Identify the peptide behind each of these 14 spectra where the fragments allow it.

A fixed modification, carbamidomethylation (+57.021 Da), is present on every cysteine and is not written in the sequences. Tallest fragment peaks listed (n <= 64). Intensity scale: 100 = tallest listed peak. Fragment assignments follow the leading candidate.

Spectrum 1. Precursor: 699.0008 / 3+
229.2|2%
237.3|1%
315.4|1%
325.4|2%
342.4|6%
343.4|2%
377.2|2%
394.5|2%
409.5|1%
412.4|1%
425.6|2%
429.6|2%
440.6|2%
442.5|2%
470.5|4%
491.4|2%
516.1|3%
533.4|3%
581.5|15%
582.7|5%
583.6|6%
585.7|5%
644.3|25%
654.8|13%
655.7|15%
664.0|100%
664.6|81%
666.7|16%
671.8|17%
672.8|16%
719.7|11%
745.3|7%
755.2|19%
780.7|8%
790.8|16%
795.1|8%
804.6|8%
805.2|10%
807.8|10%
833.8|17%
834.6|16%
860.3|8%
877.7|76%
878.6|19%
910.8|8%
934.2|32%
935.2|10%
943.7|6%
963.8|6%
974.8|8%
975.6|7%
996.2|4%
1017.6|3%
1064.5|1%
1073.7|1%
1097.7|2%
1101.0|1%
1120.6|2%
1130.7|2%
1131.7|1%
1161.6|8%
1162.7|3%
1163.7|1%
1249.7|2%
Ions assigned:
  229.2 b2+
  516.1 b5+
  533.4 y9++
  719.7 y12++
  745.3 b8+
  755.2 y13++
  790.8 y14++
  833.8 y15++
  877.7 y16++
  934.2 y17++
  974.8 b18++
Plausible peptides:
1. NNLSSAASWVHHENMGGRK | 99%
Observed mass: 2093.981 Da; Order not fixed by the main ion series: W9-V10, H11-R18

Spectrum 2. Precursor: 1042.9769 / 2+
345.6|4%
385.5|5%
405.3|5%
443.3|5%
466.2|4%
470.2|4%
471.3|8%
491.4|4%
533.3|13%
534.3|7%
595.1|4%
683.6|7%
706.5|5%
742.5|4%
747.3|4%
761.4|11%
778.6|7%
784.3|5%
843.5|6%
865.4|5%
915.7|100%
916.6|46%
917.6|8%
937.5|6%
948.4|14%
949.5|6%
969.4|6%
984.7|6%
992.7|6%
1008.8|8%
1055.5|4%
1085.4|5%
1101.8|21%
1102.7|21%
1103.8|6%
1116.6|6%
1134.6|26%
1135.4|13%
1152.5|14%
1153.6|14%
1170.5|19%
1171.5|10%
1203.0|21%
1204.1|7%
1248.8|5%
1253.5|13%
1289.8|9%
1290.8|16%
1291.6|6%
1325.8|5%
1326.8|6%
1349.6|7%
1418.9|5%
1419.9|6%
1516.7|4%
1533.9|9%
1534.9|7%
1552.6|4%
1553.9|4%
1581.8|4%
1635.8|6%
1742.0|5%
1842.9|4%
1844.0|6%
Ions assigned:
  405.3 b4-H2O+
  533.3 y5+
  865.4 b8-H2O+
  915.7 y8+
  916.6 y8+ iso1
  1101.8 y9+
  1152.5 b10-H2O+
  1170.5 b10+
  1171.5 b10+ iso1
  1289.8 y11+
  1418.9 y12+
  1533.9 y13+
  1635.8 b14-H2O+
Plausible peptides:
1. STFSEDESTWPVWTSTPK | 90%
Observed mass: 2083.939 Da; Order not fixed by the main ion series: S1-E5, S8-T9, P11-W13, T14-K18

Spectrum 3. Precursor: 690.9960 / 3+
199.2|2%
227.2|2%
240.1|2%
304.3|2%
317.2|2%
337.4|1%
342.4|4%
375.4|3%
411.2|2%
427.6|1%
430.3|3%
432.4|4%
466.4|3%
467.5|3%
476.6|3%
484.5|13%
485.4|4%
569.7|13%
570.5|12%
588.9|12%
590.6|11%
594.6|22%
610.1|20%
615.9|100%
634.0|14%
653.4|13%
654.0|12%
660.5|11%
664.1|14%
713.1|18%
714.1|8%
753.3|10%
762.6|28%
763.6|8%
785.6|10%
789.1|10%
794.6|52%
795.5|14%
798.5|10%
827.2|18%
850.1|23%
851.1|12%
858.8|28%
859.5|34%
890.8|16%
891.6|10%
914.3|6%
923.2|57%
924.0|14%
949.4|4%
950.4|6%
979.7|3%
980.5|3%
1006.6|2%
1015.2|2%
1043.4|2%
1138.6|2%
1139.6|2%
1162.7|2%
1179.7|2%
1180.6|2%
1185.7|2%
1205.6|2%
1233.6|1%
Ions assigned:
  227.2 b2+
  342.4 y5++
  432.4 y3+
  466.4 b4-H2O+
  484.5 b4+
  485.4 b4+ iso1
  615.9 y14+++
  653.4 y15+++
  713.1 y11++
  794.6 y12++
  798.5 y6+
  858.8 y13++
  923.2 y14++
  979.7 y15++
Plausible peptides:
1. LLKEYGYCVM[Oxidation]DNHKER | 99%
Observed mass: 2069.966 Da; Order not fixed by the main ion series: G6-M10, N12-H13, K14-R16

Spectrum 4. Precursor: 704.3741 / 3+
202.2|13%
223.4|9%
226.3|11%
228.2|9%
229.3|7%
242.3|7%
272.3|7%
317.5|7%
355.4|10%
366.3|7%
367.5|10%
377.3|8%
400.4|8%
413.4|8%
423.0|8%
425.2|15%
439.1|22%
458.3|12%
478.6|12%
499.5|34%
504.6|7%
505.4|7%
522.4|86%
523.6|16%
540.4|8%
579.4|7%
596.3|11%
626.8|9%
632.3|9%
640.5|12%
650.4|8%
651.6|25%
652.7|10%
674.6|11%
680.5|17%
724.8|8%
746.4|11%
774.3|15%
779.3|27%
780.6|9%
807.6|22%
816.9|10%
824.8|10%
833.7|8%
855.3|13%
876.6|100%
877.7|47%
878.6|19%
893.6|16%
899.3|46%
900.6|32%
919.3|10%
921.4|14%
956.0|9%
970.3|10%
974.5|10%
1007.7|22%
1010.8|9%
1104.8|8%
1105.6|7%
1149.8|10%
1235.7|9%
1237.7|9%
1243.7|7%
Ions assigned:
  202.2 b2+
  425.2 y3+
  439.1 y7++
  522.4 y4+
  651.6 y5+
  652.7 y5+ iso1
  774.3 y13++
  807.6 b7+
  876.6 y7+
  877.7 y7+ iso1
  899.3 y15++
  1007.7 y8+
  1104.8 b10+
  1235.7 b11+
Plausible peptides:
1. SNISYKNPSLMPKEPHIR | 99%
Observed mass: 2110.100 Da; Order not fixed by the main ion series: S1-N2, S4-Y5, K6-N7, P8-L10, P12-K13, H16-R18

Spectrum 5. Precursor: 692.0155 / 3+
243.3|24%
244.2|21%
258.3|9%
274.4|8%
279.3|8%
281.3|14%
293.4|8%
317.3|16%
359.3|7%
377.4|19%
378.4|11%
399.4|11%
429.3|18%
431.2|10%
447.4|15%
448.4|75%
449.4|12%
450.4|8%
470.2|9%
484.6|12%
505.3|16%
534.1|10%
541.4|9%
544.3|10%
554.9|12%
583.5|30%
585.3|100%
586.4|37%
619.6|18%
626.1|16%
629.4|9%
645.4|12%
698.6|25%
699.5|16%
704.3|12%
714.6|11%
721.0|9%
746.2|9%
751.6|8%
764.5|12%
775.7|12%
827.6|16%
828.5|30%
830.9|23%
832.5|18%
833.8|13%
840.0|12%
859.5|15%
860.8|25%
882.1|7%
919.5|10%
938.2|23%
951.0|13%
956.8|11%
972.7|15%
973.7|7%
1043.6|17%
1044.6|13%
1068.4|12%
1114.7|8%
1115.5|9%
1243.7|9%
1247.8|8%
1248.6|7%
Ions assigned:
  279.3 b5++
  293.4 y5++
  359.3 y3-H2O+
  377.4 y3+
  429.3 b4+
  448.4 y4+
  449.4 y4+ iso1
  585.3 y5+
  586.4 y5+ iso1
  698.6 y6+
  827.6 y7+
  832.5 b7+
  938.2 y16++
  1043.6 y9+
  1044.6 y9+ iso1
  1114.7 y10+
  1247.8 b11+
  1248.6 b11+ iso1
Plausible peptides:
1. AKNDQFKQASEELHATTR | 99%
Observed mass: 2073.025 Da; Order not fixed by the main ion series: A1-K2, N3-D4, F6-K7, S10-E11, T16-R18

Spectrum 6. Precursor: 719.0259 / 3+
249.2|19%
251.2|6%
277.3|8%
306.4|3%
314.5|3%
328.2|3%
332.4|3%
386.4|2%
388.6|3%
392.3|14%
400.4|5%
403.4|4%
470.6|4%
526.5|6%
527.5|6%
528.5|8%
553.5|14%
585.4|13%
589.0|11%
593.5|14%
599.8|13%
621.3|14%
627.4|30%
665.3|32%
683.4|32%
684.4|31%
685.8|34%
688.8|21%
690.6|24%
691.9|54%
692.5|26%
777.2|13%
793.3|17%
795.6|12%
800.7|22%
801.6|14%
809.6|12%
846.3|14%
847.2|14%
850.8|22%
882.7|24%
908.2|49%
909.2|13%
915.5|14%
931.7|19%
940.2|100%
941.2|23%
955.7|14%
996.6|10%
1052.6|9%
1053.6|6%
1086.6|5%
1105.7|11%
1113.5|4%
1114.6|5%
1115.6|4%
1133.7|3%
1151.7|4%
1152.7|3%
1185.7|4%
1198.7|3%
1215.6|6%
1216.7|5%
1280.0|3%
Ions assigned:
  249.2 a2+
  277.3 b2+
  392.3 b3+
  589.0 y15+++
  627.4 y16+++
  793.3 y7+
  846.3 b14++
  882.7 y15++
  940.2 y16++
  955.7 b16++
  1052.6 y10+
  1053.6 y10+ iso1
  1086.6 b8-NH3+
  1215.6 y11+
  1216.7 y11+ iso1
Plausible peptides:
1. YLDYEKKYGTTETVM[Oxidation]AVK | 99%
Observed mass: 2154.056 Da; Order not fixed by the main ion series: Y1-L2, Y4-K7, G9-T11, E12-V14, M15-A16, V17-K18

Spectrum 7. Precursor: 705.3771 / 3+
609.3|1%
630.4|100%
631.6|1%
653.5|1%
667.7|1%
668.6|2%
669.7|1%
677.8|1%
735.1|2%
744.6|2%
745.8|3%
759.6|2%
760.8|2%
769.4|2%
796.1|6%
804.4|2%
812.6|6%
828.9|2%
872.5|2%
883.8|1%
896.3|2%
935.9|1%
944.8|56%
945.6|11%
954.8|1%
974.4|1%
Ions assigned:
  630.4 y16+++
  796.1 y13++
  944.8 y16++
Plausible peptides:
1. LLPSLATSLEEIFTHWEK | 60%
Observed mass: 2113.109 Da

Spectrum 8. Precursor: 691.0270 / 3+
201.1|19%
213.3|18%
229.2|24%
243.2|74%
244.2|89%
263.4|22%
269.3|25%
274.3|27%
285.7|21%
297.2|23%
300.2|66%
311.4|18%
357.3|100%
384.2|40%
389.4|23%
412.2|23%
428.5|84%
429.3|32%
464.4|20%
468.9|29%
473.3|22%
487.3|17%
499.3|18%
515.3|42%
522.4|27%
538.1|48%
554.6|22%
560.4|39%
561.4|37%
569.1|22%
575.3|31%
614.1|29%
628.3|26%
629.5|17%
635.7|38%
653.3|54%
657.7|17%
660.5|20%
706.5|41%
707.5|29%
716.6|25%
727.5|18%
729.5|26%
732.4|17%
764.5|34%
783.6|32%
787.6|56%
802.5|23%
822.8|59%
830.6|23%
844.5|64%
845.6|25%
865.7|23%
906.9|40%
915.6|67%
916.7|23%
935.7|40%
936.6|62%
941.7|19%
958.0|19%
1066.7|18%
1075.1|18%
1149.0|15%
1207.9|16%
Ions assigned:
  243.2 b2+
  300.2 b3+
  357.3 b4+
  428.5 b5+
  429.3 b5+ iso1
  499.3 b6+
  515.3 y5+
  727.5 b8+
  822.8 y15++
  830.6 y8+
  906.9 b18++
Plausible peptides:
1. [Acetyl]-AEGGAADLETQRTDVAALLK | 99%
Observed mass: 2070.059 Da; Order not fixed by the main ion series: A1-E2, D7-L8, E9-R12, T13-V15, A16-L18, L19-K20

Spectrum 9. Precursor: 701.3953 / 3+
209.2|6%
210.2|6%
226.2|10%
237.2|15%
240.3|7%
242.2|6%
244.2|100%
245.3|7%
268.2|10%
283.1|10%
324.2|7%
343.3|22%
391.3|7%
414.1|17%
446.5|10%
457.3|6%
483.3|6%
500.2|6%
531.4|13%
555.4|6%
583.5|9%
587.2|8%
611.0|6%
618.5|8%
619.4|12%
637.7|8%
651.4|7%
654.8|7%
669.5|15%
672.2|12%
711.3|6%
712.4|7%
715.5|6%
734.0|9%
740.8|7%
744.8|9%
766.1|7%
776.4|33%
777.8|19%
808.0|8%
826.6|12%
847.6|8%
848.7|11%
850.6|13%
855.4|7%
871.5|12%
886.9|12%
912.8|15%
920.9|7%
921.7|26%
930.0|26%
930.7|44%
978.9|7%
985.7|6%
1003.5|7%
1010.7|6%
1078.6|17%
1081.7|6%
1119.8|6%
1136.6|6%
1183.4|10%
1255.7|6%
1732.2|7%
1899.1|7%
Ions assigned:
  209.2 b2-H2O+
  226.2 y2-H2O+
  244.2 y2+
  343.3 y3+
  531.4 y5+
  618.5 y6+
  619.4 b13-H2O++
  715.5 a7+
  734.0 b16-H2O++
  744.8 y16++
  776.4 y8+
  847.6 y9+
  871.5 b19-H2O++
  978.9 b21++
  1003.5 y11-H2O+
  1010.7 b10+
  1081.7 b11+
  1255.7 b13+
Plausible peptides:
1. LLTSSLKPAVASSAASSTSVPK | 90%
Observed mass: 2101.164 Da; Order not fixed by the main ion series: L1-L6, K7-V10, A15-S16, T18-S19

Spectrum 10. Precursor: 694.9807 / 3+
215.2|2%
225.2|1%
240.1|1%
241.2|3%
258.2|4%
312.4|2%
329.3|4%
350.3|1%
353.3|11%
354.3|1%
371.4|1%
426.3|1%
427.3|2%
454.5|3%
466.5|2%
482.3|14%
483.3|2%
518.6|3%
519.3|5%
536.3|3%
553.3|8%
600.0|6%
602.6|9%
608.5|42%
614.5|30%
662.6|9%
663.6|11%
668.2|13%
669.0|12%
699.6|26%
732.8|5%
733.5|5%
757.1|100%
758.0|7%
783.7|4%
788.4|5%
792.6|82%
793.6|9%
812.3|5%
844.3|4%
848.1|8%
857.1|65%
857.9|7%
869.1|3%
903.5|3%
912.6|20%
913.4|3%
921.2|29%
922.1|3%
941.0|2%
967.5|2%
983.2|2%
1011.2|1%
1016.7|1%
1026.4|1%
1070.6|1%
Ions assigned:
  353.3 b3-H2O+
  354.3 b3-H2O+ iso1
  454.5 y7++
  482.3 b4-H2O+
  483.3 b4-H2O+ iso1
  519.3 y4+
  553.3 b5-H2O+
  608.5 y15-H2O+++
  614.5 y15+++
  668.2 b6-H2O+
  699.6 y11++
  757.1 y12++
  792.6 y13++
  848.1 y14-H2O++
  857.1 y14++
  921.2 y15++
Plausible peptides:
1. EIQEADPTYEEKMQTDR | 99%
Observed mass: 2081.920 Da; Order not fixed by the main ion series: E1-I2, P7-E10, E11-M13, Q14-R17

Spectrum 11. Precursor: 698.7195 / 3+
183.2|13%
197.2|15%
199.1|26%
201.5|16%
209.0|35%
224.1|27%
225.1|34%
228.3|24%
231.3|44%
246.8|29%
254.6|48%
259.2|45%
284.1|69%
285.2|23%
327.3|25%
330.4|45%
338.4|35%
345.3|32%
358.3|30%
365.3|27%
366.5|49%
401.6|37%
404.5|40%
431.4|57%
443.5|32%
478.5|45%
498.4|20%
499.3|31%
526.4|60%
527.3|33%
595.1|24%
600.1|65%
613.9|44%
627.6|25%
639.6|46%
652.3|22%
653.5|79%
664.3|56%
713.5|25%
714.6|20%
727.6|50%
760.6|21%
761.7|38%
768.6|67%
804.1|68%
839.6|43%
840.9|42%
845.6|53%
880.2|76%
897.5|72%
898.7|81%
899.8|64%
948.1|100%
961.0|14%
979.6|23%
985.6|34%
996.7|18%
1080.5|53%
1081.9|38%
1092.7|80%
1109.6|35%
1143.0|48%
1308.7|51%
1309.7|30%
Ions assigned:
  183.2 b2-H2O+
  201.5 b4++ or b2+
  498.4 b5-H2O+
  526.4 y4+
  639.6 y5+
  664.3 b12++
  768.6 y6+
  897.5 y7+
  961.0 b17-H2O++
  979.6 y8-NH3+
  985.6 b9+
  996.7 y8+
  1109.6 y9+
Plausible peptides:
1. EATVDDLIKIVEELTRIH | 90%
Observed mass: 2093.137 Da; Order not fixed by the main ion series: E1-K9, T15-H18

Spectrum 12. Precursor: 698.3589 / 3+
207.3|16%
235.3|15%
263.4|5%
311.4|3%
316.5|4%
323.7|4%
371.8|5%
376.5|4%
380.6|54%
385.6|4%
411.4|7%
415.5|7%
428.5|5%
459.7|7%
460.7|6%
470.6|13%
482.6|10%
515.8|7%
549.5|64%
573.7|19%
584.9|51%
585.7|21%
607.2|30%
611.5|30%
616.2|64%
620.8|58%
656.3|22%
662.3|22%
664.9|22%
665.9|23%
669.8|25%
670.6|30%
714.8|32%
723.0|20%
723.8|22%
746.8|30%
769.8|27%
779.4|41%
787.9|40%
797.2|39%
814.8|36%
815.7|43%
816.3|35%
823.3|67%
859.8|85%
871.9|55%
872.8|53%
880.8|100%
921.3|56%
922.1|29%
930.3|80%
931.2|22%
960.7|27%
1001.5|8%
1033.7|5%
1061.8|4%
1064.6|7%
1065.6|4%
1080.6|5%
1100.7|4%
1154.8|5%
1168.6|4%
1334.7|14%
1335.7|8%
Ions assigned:
  235.3 b2+
  323.7 y5++
  482.6 y12+++
  515.8 y8++
  616.2 y10++
  669.8 y17+++
  723.0 y12++
  787.9 y13++
  823.3 y14++
  880.8 y15++
  930.3 y16++
  1334.7 b12+
  1335.7 b12+ iso1
Plausible peptides:
1. SFVDAEVDVTRDIVSRER | 99%
Observed mass: 2092.055 Da; Order not fixed by the main ion series: V7-D8, V9-T10, R11-D12, V14-R18

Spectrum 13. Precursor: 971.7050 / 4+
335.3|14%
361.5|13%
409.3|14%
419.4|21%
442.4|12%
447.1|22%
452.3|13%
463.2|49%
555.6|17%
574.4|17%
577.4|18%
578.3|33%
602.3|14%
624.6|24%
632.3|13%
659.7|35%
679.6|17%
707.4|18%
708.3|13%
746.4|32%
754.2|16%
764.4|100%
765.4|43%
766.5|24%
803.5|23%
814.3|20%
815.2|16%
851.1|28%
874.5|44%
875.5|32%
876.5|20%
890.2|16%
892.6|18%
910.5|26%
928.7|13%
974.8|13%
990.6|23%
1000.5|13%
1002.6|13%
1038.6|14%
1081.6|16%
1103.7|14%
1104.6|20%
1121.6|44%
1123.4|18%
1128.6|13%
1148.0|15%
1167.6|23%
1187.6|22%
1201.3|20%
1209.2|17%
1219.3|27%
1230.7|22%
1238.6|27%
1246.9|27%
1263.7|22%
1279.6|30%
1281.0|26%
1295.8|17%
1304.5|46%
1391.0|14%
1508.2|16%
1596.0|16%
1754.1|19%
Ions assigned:
  335.3 y2+
  452.3 b5-H2O+
  463.2 y4+
  578.3 y5+
  707.4 y6+
  746.4 y7-H2O+
  764.4 y7+
  765.4 y7+ iso1
  1121.6 y10+
  1167.6 b23++
  1246.9 b25++
  1279.6 y12+
Plausible peptides:
1. GTDPVSTGTPATRGDVLLEHESLSAISADNQGEDGACR | 90%
Observed mass: 3882.791 Da; Order not fixed by the main ion series: G1-L23, S24-A25, S27-A28, D29-Q31, G35-A36, C37-R38

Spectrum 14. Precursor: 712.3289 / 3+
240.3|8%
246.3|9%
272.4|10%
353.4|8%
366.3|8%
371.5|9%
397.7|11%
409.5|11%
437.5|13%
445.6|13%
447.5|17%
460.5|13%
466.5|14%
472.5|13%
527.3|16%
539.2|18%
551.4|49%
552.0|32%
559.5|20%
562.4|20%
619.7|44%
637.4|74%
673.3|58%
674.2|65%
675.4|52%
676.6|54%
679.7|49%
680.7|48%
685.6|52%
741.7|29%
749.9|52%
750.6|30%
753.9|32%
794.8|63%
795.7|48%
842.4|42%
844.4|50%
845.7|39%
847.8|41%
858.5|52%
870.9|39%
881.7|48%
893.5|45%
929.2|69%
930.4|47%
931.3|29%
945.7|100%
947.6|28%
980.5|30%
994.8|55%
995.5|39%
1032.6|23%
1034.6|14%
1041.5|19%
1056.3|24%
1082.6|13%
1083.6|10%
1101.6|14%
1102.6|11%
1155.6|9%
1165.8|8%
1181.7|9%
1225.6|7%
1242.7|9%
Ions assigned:
  246.3 y2+
  447.5 b8++
  637.4 y5+
  685.6 b12++
  749.9 b13++
  881.7 y7+
  893.5 b8+
  945.7 b16++
  980.5 b9+
  994.8 b17++
  1041.5 y8+
  1155.6 y9+
  1225.6 y10-NH3+
  1242.7 y10+
Plausible peptides:
1. QAHLCVLASNCDEPMYVK | 90%
Observed mass: 2133.965 Da; Order not fixed by the main ion series: Q1-A8, P14-Y16

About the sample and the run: Derived from Gallus gallus. The study uses SILAC-based quantitative proteomics to characterise the protein composition of the mitotic chromosome scaffold in chicken cells. Heavy-labelled (Arg10/Lys8) and light samples are mixed and measured together, so each run holds several conditions. Digestion: trypsin. The data come from LTQ Orbitrap Velos. The fragment scans are low resolution (about ±0.5 m/z).